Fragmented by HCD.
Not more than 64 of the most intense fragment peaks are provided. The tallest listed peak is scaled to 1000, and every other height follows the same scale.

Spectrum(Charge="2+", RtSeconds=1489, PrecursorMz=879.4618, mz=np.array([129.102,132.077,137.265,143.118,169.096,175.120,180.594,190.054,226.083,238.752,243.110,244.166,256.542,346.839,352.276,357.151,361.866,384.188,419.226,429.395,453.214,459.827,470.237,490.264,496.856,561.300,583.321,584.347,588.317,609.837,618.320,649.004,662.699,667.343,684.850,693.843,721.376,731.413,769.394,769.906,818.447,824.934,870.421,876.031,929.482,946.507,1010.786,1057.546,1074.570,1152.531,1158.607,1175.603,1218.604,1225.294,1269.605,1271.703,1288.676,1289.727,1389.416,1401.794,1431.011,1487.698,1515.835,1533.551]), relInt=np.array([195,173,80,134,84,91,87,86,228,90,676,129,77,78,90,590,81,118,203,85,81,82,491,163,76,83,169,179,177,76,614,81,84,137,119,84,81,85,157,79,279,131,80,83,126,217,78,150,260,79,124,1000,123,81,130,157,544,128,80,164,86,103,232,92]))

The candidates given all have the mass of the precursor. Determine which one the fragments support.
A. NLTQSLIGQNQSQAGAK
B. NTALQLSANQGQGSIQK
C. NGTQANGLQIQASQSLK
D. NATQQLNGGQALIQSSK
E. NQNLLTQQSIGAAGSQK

Answer: E

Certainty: 99%
Fragment assignments:
1175.60	y12
243.11	b2
618.32	y7
357.15	b3
1288.68	y13
470.24	b4
818.45	y9
1074.57	y11
1515.84	y15
226.08	b2-NH3
946.51	y10
419.23	y4
129.10	y1-H2O
583.32	b5
1401.79	y14
490.26	y5
1057.55	y11-NH3
667.34	b6-NH3
929.48	y10-NH3
731.41	y8
561.30	y6
453.21	b4-NH3